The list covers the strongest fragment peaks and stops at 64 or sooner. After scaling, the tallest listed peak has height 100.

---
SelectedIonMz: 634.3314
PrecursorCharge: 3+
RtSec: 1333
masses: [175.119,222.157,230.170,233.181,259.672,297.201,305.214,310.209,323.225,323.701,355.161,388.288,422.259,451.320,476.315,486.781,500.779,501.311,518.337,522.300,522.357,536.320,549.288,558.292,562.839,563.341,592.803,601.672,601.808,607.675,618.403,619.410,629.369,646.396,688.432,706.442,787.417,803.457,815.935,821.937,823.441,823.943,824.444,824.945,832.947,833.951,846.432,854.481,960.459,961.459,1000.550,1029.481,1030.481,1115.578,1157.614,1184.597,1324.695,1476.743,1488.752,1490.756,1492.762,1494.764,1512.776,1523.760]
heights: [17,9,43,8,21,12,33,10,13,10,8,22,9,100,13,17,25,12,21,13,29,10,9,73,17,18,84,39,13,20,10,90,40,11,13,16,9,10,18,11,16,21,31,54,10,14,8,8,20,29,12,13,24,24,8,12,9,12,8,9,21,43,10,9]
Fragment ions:
ion	m/z
b2^2+	259.672
cleaved tag	305.214
y3^2+	310.209
b3^2+	323.701
int PGAE	355.161
y1	451.320
b7^2+	500.779
b2-17	501.311
b2	518.337
y2	522.357
b8-18^2+	549.288
b8^2+	558.292
b9-98^2+	592.803
parent-98^3+	601.672
a3	618.403
y3	619.410
b3-17	629.369
b3	646.396
y4-98	688.432
y5-98	803.457
b6-17	854.481
b7	1000.550
y6	1030.481
b8	1115.578
y9-98	1157.614
b9-98	1184.597
Peptide matches:
#1 (tmtpro)-GRQPGAEDS(ph)PAK(tmtpro) [0.99]
PTMs: a TMTpro tag on the N-terminus, phosphorylation on S9 and a TMTpro tag on K12; From protein: Sphingosine-1-phosphate phosphatase 1 (Sgpp1, Q9JI99); Protein positions: 57-68; Taxon: Mus musculus; Observed mass: 1899.972 Da

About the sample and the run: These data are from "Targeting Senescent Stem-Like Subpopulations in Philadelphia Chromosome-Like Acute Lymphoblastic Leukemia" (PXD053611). Organism: Mus musculus. Recorded for this sample: run type: fraction series; material: leukemia cells from xenograft; health: CRLF2-rearranged Ph-like B-cell acute lymphoblastic leukemia; treatment: ruxolitinib in vivo; extract: TiO2 phosphopeptide enrichment; mixed channels: ruxolitinib 0, 3, 7, 28, 56 days in two xenograft models; fraction: 20. Protein digestion was performed with trypsin. Instrument: Q Exactive HF (fragmentation by HCD).